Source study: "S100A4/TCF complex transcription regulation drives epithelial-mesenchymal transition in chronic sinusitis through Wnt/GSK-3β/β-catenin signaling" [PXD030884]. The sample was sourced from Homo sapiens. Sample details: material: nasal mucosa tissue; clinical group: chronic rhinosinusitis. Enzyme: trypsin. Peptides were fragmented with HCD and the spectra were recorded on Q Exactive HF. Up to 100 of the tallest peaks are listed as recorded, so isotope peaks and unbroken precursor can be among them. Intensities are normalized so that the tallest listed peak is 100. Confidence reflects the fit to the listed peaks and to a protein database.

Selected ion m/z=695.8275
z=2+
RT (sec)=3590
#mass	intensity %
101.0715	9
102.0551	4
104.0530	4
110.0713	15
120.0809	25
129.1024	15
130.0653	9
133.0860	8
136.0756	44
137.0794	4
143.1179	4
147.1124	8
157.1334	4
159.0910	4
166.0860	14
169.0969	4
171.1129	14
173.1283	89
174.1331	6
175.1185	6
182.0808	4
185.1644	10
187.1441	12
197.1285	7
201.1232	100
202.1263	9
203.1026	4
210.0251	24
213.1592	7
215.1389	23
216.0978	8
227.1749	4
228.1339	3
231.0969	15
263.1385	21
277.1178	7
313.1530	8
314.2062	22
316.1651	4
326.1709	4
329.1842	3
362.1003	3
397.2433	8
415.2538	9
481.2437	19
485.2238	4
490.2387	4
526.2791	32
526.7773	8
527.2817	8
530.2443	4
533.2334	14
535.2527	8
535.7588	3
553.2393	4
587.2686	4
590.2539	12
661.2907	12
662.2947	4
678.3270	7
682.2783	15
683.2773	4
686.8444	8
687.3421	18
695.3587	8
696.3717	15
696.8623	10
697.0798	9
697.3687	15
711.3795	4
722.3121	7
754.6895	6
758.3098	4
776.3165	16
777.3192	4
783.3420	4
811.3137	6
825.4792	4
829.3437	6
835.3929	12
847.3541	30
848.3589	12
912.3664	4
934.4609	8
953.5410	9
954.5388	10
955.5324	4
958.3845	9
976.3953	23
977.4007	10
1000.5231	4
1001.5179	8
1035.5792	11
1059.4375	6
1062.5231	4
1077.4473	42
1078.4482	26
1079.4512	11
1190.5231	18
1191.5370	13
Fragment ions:
m/z 166.0860: y1+
m/z 533.2334: y4+
m/z 590.2539: y5+
m/z 661.2907: y6+
m/z 776.3165: y7+
m/z 847.3541: y8+
m/z 976.3953: y9+
m/z 1077.4473: y10+
m/z 1190.5231: y11+
m/z 201.1232: b2+
m/z 314.2062: b3+
m/z 415.2538: b4+
m/z 277.1178: y2-H2O+
m/z 758.3098: y7-H2O+
m/z 829.3437: y8-H2O+
m/z 958.3845: y9-H2O+
m/z 1059.4375: y10-H2O+
m/z 397.2433: b4-H2O+
m/z 173.1283: a2+
m/z 187.1441: int. LT-CO
m/z 197.1285: int. LT-H2O
m/z 203.1026: int. TE-CO
m/z 215.1389: int. LT
m/z 227.1749: int. LL
m/z 231.0969: int. TE
m/z 102.0551: imm. E
m/z 110.0713: imm. H
m/z 120.0809: imm. F
m/z 174.1331: a2+ isotope
m/z 202.1263: b2+ isotope
m/z 662.2947: y6+ isotope
m/z 777.3192: y7+ isotope
m/z 848.3589: y8+ isotope
m/z 977.4007: y9+ isotope
m/z 1078.4482: y10+ isotope
m/z 1079.4512: y10+ 2nd isotope
Peptide call: SLLTEADAGHTEF
Match probability: 0.99
PTMs: none
Theoretical neutral mass: 1389.6412 Da
Intensity explained: 53%
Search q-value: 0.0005
Taxon: Homo sapiens
Measured neutral mass: 1389.640 Da
Specificity: one end was not made by the enzyme
Order taken from the database: S1-L2, H10-E12